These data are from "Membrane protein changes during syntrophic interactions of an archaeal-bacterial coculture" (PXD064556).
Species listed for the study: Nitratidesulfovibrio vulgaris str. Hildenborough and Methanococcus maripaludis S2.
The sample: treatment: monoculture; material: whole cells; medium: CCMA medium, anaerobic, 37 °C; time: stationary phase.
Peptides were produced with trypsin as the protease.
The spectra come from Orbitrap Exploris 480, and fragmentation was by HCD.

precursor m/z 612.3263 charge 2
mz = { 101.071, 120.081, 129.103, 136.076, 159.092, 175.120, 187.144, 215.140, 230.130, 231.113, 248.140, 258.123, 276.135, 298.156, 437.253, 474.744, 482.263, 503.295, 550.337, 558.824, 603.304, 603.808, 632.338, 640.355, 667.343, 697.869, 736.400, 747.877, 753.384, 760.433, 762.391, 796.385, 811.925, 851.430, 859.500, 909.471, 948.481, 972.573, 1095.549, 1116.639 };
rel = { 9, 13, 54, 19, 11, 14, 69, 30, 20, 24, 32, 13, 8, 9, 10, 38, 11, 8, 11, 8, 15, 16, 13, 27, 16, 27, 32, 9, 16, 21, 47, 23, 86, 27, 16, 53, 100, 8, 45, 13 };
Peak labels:
136.076 imm(Y)
159.092 imm(W)
175.120 y1
298.156 b2-17
603.808 prec-17^2
667.343 y5
796.385 y6
909.471 y7
1095.549 y8
Peptide call: KWLEYLSER
Reliability: secure, 99%
Mass error: +2.8 ppm; Explained intensity: 20%; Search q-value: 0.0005; Protein match: Flagella accessory protein E (flaE, Q6LWN8); Residues: 34-42; Species: Methanococcus maripaludis; Neutral mass: 1222.638 Da; Order not fixed by the main ion series: Y5-E8